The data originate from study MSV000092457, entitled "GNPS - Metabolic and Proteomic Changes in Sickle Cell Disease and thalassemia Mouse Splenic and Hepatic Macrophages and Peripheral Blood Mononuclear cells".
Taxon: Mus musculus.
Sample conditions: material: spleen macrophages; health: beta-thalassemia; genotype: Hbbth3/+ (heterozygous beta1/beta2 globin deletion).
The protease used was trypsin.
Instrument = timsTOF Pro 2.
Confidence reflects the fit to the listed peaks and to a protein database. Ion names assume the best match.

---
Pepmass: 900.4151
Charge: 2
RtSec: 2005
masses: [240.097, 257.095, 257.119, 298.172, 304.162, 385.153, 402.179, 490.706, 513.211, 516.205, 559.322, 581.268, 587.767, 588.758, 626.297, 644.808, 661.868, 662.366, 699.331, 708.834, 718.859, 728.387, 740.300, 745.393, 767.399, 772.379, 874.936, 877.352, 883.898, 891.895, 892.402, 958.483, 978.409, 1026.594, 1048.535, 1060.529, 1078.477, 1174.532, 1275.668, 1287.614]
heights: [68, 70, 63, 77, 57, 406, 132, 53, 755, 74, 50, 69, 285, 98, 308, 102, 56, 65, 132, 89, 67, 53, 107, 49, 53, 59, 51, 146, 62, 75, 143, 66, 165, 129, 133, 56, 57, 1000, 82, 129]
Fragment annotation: 304.162 (y2 +ER) | 740.300 (y5 +FC(cam)E) | 877.352 (y6 +H) | 978.409 (y7 +T) | 1174.532 (y9 +PV) | 587.767 (y9^2) | 1287.614 (y10 +L) | 772.379 (y12^2 +QQ) | 257.095 (b2 +C(pyrocam)I) | 385.153 (b3 +Q) | 513.211 (b4 +Q) | 626.297 (b5 +L) | 1060.529 (b9) | 699.331 (y11-H2O^2) | 891.895 (p-NH3^2) | 892.402 (p-NH3^2 M+1)
Best candidate: C(pyrocam)IQQLPVTHFC(cam)EER
ID confidence: 75%
Could also be: none
Precursor neutral mass: 1798.816 Da